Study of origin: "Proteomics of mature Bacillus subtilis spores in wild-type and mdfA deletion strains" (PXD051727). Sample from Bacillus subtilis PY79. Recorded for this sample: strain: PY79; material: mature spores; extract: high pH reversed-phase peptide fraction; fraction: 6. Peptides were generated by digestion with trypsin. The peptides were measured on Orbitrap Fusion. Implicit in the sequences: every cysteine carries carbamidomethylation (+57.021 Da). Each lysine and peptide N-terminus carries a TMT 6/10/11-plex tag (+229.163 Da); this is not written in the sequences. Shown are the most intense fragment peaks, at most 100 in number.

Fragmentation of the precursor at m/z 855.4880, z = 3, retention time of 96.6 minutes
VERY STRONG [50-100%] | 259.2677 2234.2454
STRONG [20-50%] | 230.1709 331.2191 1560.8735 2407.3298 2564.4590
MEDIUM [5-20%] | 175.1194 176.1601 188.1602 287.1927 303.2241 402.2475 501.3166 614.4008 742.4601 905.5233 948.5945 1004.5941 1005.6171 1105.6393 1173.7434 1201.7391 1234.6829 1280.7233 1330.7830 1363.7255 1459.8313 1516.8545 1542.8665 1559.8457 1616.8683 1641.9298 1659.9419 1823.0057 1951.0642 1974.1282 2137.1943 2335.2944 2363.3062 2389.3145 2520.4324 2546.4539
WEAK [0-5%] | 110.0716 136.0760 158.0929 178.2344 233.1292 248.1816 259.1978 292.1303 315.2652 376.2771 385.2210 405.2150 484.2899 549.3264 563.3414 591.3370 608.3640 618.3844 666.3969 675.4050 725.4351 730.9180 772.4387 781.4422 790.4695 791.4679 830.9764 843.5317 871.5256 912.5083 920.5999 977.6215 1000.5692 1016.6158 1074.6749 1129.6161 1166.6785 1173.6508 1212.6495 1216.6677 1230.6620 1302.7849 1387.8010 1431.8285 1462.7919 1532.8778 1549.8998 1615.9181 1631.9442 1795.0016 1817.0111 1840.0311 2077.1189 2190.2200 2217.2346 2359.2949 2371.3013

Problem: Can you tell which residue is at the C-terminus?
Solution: Arginine (R)

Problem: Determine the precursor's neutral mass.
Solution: Evaluating 3 × (m/z − 1.00728) gives 2563.442 Da.

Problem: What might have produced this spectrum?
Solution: TPYKGPVEETVYQLVGGLR
Conf.: 0.99

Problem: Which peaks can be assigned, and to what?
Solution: Imm-Y (136.08), y1-NH3+ (158.09), y1+ (175.12), intact tag (230.17), internal YQ (292.13), a1+ (303.22), b1+ (331.22), y4-NH3+ (385.22), y4+ (402.25), internal YQL (405.22), y5-NH3+ (484.29), y5+ (501.32), a3+ (563.34), b3+ (591.34), y6+ (614.40), internal PYK (618.38), internal PYKG (675.41), y7-NH3+ (725.44), y7+ (742.46), internal PYKGPV (871.53), y8+ (905.52), a4+ (920.60), b4+ (948.59), a5+ (977.62), y9+ (1004.59), b5+ (1005.62), y10+ (1105.64), a7+ (1173.74), b7+ (1201.74), y11-H2O+ (1216.67), y11+ (1234.68), a8+ (1302.78), b8+ (1330.78), y12+ (1363.73), a9+ (1431.83), b9+ (1459.83), y13+ (1462.79), a10+ (1532.88), b10-H2O+ (1542.87), y14+ (1559.85), b10+ (1560.87), y15+ (1616.87), a11+ (1631.94), b11-H2O+ (1641.93), b11+ (1659.94), a12+ (1795.00), b12+ (1823.01), b13+ (1951.06), y16+ (1974.13), y17+ (2137.19), y18-NH3+ (2217.23), y18+ (2234.25), parent+ (2564.46)

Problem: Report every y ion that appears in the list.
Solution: y1, y4, y5, y6, y7, y8, y9, y10, y11, y12, y13, y14, y15, y16, y17 and y18.

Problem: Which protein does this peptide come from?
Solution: Inosine-5'-monophosphate dehydrogenase (guaB, P21879), residues 422 to 440.

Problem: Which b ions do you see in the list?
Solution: b1, b3, b4, b5, b7, b8, b9, b10, b11, b12 and b13.

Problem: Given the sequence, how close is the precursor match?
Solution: Theory gives m/z 855.4878; the error is then +0.2 ppm.